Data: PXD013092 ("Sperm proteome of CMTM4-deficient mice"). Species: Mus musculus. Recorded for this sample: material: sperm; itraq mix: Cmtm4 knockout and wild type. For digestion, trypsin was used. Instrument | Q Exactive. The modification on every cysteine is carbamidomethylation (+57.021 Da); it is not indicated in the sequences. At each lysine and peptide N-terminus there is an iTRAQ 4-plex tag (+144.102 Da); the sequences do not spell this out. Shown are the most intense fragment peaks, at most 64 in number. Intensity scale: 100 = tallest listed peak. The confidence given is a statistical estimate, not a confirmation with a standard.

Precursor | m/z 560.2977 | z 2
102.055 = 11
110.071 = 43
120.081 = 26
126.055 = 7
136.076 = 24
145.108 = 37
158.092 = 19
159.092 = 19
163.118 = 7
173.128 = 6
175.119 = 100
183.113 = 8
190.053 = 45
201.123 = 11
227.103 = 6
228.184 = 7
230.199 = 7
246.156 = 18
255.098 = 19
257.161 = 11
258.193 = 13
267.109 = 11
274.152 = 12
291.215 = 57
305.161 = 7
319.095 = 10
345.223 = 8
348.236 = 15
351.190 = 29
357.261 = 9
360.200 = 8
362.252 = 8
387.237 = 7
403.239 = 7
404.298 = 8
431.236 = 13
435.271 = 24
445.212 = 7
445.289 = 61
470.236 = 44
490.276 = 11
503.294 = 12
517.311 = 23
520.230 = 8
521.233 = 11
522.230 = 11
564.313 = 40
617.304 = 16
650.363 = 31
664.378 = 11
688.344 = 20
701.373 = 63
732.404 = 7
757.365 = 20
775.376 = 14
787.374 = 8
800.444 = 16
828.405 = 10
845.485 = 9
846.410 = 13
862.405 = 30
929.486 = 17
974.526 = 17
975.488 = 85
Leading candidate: LN[Ammonia-loss]DFASAVR [likely, 75%]
Measured neutral mass: 1118.581 Da
Annotated peaks:
102.055 = 11 = n/a
110.071 = 43 = n/a
120.081 = 26 = immonium F
126.055 = 7 = n/a
136.076 = 24 = n/a
145.108 = 37 = cleaved tag
158.092 = 19 = y1-NH3
159.092 = 19 = n/a
163.118 = 7 = n/a
173.128 = 6 = n/a
175.119 = 100 = y1
183.113 = 8 = n/a
190.053 = 45 = n/a
201.123 = 11 = n/a
227.103 = 6 = n/a
228.184 = 7 = n/a
230.199 = 7 = a1
246.156 = 18 = n/a
255.098 = 19 = n/a
257.161 = 11 = y2-NH3
258.193 = 13 = b1
267.109 = 11 = n/a
274.152 = 12 = n/a
291.215 = 57 = n/a
305.161 = 7 = n/a
319.095 = 10 = n/a
345.223 = 8 = y3
348.236 = 15 = n/a
351.190 = 29 = n/a
357.261 = 9 = n/a
360.200 = 8 = n/a
362.252 = 8 = n/a
387.237 = 7 = n/a
403.239 = 7 = n/a
404.298 = 8 = n/a
431.236 = 13 = n/a
435.271 = 24 = n/a
445.212 = 7 = n/a
445.289 = 61 = n/a
470.236 = 44 = b3
490.276 = 11 = n/a
503.294 = 12 = y5
517.311 = 23 = n/a
520.230 = 8 = n/a
521.233 = 11 = n/a
522.230 = 11 = n/a
564.313 = 40 = n/a
617.304 = 16 = b4
650.363 = 31 = y6
664.378 = 11 = n/a
688.344 = 20 = b5
701.373 = 63 = n/a
732.404 = 7 = n/a
757.365 = 20 = b6-H2O
775.376 = 14 = b6
787.374 = 8 = n/a
800.444 = 16 = n/a
828.405 = 10 = b7-H2O
845.485 = 9 = n/a
846.410 = 13 = b7
862.405 = 30 = y8
929.486 = 17 = n/a
974.526 = 17 = n/a
975.488 = 85 = n/a